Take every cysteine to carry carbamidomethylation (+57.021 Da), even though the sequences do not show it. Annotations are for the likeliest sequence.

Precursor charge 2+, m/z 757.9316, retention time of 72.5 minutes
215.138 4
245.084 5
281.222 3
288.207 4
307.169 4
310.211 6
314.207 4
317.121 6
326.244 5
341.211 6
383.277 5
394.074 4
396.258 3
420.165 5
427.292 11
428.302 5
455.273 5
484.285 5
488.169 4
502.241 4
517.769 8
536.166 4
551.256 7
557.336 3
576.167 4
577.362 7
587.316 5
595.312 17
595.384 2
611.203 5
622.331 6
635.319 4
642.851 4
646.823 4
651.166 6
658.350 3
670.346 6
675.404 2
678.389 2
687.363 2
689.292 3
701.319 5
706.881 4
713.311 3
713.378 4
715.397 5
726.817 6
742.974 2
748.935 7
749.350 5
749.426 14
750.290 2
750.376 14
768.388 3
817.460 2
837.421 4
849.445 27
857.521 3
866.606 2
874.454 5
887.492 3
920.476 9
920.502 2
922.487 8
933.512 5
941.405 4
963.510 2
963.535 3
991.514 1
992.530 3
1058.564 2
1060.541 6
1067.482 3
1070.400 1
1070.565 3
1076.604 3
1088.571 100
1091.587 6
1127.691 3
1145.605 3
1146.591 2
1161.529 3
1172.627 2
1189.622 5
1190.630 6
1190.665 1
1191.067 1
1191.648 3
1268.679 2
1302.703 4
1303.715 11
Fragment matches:
750.376	y6
849.445	y7 +V
920.476	y8 +A
991.514	y9 +A
1088.571	y10 +P
1189.622	y11 +T
595.312	y11²⁺
1302.703	y12 +L
326.244	b3 +LVL
427.292	b4 +T
595.384	b6 +PA
1070.565	y10-H2O
642.851	y12-H2O²⁺
577.362	b6-H2O
748.935	precursor-H2O²⁺
749.426	precursor-NH3²⁺
215.138	internal LT
314.207	internal VLT
1190.630	y11 iso1
Peptide candidates:
#1 LVLTPAAVEFLN[+0.9840]AR [0.85]
Modifications: deamidation on N12
Calculated mass: 1513.8504 Da
Cleavages seen: 7 of 13
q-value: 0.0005
Neutral mass: 1513.849 Da
Residues the ladder does not order: L1-V2, E9-R14

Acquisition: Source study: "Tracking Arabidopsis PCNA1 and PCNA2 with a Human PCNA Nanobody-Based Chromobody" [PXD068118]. Species of origin: Arabidopsis thaliana. Sample conditions: material: flower buds; genotype: pPCNA1-PCNA1-TagRFP expressing; treatment: pull-down with RFP-Trap; extract: formaldehyde cross-linked RFP-Trap immunoprecipitate. The digestion used trypsin. Acquisition was done on timsTOF Pro 2.